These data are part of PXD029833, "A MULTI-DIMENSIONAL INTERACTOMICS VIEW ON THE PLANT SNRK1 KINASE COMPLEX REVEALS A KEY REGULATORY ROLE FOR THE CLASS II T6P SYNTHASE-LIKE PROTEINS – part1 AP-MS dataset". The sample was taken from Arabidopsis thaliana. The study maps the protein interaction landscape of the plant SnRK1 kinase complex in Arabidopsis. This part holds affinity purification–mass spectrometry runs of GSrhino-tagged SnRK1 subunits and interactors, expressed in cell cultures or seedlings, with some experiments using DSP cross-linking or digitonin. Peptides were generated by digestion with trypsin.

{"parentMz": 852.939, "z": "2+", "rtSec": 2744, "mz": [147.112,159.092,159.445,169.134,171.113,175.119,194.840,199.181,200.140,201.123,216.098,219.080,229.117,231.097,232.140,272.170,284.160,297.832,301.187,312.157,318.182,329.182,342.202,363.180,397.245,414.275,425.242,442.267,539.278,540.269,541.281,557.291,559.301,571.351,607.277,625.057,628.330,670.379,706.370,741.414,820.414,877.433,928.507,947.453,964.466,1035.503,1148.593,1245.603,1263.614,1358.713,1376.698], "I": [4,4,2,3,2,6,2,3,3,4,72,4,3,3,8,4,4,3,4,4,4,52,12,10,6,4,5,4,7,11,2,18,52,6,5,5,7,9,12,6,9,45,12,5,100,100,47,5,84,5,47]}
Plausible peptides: {"TNLLDLASGNFPVMGR": "very strong"}
Modified residues: none | Formula: C74H121N21O23S | Calculated monoisotopic mass: 1703.8665 Da | Explained intensity: 88% | Bond coverage: 13 of 15 | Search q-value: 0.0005 | Residues the ladder does not order: T1-N2, P12-V13
Peak assignments: 175.119 (y1) | 201.123 (internal-LD-CO) | 216.098 (b2) | 229.117 (internal-LD) | 232.140 (y2) | 301.187 (a3) | 312.157 (b3-NH3) | 329.182 (b3) | 342.202 (internal-LLD) | 363.180 (y3) | 425.242 (b4-NH3) | 442.267 (b4) | 539.278 (b5-H2O) | 540.269 (b5-NH3) | 557.291 (b5) | 559.301 (y5) | 670.379 (b6) | 706.370 (y6) | 741.414 (b7) | 820.414 (y7) | 877.433 (y8) | 964.466 (y9) | 1035.503 (y10) | 1148.593 (y11) | 1245.603 (y12-H2O) | 1263.614 (y12) | 1376.698 (y13)